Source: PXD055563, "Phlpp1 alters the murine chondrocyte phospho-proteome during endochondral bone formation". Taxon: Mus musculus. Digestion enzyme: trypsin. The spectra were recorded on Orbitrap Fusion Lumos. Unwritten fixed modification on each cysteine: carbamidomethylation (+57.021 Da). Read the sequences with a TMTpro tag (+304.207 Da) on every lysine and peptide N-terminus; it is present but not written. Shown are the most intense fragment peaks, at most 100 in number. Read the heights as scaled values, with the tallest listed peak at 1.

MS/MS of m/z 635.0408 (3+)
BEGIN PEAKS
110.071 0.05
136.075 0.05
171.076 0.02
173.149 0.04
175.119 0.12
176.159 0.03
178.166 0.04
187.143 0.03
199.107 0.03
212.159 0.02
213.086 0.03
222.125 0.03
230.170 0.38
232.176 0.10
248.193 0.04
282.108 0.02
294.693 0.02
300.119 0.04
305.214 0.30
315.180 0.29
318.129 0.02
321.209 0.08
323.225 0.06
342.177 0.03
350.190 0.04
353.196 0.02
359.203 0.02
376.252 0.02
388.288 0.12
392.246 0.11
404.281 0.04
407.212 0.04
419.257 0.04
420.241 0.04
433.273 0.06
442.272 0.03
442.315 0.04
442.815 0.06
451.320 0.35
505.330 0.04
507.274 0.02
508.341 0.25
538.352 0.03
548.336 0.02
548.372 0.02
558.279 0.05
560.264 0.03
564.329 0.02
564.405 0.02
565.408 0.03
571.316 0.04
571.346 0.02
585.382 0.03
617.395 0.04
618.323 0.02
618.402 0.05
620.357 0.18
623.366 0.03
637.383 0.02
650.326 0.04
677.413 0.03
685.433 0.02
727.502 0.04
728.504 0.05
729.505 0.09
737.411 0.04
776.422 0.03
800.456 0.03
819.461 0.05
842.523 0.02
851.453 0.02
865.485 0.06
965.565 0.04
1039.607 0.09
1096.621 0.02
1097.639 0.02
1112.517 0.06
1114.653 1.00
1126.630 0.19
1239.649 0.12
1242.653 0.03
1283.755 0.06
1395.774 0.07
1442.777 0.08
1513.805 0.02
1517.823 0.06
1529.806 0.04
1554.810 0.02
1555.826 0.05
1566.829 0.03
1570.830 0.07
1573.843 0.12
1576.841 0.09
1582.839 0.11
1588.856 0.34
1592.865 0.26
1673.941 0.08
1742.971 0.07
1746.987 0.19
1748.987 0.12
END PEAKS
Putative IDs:
* SLDKNNDGK 0.90
Chemical formula: C63[13C]21H142N16[15N]6O26 | Theoretical neutral mass: 1902.0992 Da | Explained intensity: 19% | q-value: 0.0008 | From protein: Mitochondrial adenyl nucleotide antiporter SLC25A24 (Slc25a24, Q8BMD8) | Location: 97-105 | Organism: Mus musculus | Precursor neutral mass: 1902.101 Da | Residues the ladder does not order: none
Annotation:
305.214	whole tag
392.246	b1
451.320	y1
505.330	b2
508.341	y2
620.357	b3
623.366	y3
737.411	y4
851.453	y5
1283.755	y6
1395.774	b7